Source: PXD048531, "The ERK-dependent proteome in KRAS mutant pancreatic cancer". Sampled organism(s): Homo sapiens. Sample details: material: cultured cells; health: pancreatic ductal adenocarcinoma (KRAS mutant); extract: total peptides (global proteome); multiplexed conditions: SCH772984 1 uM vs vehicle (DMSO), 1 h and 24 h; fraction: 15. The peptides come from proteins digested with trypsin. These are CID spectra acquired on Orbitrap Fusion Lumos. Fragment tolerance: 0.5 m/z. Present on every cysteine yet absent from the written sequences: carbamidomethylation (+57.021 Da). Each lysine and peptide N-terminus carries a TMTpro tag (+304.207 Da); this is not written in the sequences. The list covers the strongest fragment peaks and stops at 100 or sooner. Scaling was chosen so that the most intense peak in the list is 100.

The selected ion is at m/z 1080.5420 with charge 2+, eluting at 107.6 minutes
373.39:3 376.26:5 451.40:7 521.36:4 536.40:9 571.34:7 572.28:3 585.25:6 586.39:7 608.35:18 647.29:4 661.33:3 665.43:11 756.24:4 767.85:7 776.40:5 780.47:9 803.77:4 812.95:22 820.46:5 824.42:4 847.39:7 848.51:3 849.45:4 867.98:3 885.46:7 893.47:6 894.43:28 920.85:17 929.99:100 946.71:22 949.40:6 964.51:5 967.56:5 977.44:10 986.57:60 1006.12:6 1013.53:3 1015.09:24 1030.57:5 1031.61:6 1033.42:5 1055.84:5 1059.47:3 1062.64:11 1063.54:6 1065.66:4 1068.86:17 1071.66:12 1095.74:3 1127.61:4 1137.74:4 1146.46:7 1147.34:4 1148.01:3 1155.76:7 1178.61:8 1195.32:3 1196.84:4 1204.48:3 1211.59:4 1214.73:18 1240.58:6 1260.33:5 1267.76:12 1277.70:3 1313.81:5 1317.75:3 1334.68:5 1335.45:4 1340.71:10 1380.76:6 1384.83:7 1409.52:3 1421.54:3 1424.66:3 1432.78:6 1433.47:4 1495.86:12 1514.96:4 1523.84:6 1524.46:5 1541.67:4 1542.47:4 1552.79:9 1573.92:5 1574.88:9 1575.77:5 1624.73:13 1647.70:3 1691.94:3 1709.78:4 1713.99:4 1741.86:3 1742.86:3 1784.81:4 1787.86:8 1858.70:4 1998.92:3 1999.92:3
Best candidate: DTSPGSAYQEGGGLYALGL
Probability: 90%
Runners-up: none
Monoisotopic mass: 2159.0707 Da
Precursor error: -0.6 ppm
Share of listed intensity explained: 14%
Bond coverage: 8 of 18
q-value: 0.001
From protein: 26S proteasome non-ATPase regulatory subunit 1 (PSMD1, Q99460)
Position in protein: 430-448
Protein's organism: Homo sapiens
Measured neutral mass: 2159.069 Da
Termini: one end was not made by the enzyme
Residues the ladder does not order: D1-T2, P4-S6, Y8-Q9, G11-L14, A16-L19
Labelled peaks:
373.39,y(4)
521.36,b(2)
536.40,y(5)
608.35,b(3)
820.46,y(9)
849.45,b(6)
949.40,y(10)
1065.66,b(8)-H2O
1071.66,precursor-H2O++
1211.59,b(9)
1240.58,y(12)
1340.71,b(10)
1552.79,y(16)
1624.73,b(14)
1787.86,b(15)